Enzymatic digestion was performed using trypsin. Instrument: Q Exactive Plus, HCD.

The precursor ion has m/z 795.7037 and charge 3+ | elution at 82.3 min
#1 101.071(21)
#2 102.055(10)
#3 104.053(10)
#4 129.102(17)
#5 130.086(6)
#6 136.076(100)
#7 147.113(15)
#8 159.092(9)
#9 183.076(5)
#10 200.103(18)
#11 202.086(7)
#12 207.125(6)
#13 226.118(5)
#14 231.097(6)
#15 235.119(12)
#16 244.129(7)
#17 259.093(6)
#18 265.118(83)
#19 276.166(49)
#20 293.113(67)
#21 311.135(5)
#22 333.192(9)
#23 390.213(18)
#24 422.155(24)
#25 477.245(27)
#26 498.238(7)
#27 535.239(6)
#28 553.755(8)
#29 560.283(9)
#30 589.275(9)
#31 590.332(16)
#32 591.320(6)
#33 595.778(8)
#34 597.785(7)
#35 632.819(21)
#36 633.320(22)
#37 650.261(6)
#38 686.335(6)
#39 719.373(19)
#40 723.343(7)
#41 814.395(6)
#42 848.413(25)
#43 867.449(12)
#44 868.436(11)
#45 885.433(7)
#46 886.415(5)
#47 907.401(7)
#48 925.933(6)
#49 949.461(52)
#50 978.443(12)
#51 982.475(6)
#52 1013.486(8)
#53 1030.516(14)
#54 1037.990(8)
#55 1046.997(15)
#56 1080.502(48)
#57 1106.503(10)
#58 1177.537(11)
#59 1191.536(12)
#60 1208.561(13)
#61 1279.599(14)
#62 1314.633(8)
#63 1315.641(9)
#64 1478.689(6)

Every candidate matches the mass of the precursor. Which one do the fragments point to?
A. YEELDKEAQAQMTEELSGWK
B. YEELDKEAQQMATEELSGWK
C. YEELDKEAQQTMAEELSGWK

A: YEELDKEAQAQMTEELSGWK. The b and y ions that match come to 25 for A, 22 for B and 21 for C.

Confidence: very strong, 99%
Marked peaks: 101.071 immonium Q; 102.055 immonium E; 104.053 immonium M; 129.102 y1-H2O; 130.086 y1-NH3; 136.076 immonium Y; 147.113 y1; 159.092 immonium W; 200.103 internal AQ; 231.097 internal TE; 244.129 internal DK; 259.093 internal EE; 265.118 a2; 293.113 b2; 333.192 y2; 390.213 y3; 422.155 b3; 477.245 y4; 535.239 b4; 553.755 b9++; 589.275 b10++; 590.332 y5; 595.778 y10-H2O++; 650.261 b5; 719.373 y6; 848.413 y7; 907.401 b7; 925.933 y16++; 949.461 y8; 978.443 b8; 982.475 y17++; 1037.990 y18-H2O++; 1046.997 y18++; 1080.502 y9; 1106.503 b9; 1177.537 b10; 1191.536 y10-NH3; 1208.561 y10; 1279.599 y11; 1478.689 y13